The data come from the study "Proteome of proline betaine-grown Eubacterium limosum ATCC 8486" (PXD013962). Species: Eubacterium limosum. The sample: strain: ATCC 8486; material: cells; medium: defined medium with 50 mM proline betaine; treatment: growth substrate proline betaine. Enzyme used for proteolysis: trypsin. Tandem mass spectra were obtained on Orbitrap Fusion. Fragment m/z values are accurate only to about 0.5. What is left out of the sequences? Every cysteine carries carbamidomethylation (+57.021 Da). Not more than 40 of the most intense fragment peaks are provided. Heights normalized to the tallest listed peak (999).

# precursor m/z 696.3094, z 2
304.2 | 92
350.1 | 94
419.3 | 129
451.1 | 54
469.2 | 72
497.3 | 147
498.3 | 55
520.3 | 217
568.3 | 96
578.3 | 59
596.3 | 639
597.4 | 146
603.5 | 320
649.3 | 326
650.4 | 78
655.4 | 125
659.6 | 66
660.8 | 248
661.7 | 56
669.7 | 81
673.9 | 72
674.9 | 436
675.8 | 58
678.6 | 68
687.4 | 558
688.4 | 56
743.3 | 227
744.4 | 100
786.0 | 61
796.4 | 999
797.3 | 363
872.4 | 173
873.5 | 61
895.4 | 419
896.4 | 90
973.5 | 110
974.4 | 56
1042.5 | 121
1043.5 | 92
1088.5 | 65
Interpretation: ADYFVFETDER
Conf.: 99%
Runners-up: none found
Chemical formula: C63H86N14O22; Calculated monoisotopic mass: 1390.6041 Da; Precursor error: +0.1 ppm; Share of listed intensity explained: 84%; Backbone bonds with an ion: 9 of 10; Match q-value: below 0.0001; Order not shown by the fragments: E10-R11
Labelled peaks: 304.2: y2, 350.1: b3, 419.3: y3, 469.2: a4, 497.3: b4, 498.3: b4+i, 520.3: y4, 568.3: a5, 578.3: b5-H2O, 596.3: b5, 597.4: b5+i, 603.5: y9^2, 649.3: y5, 650.4: y5+i, 660.8: y10^2, 687.4: prec-H2O^2, 743.3: b6, 744.4: b6+i, 796.4: y6, 797.3: y6+i, 872.4: b7, 873.5: b7+i, 895.4: y7, 896.4: y7+i, 973.5: b8, 974.4: b8+i, 1042.5: y8, 1043.5: y8+i, 1088.5: b9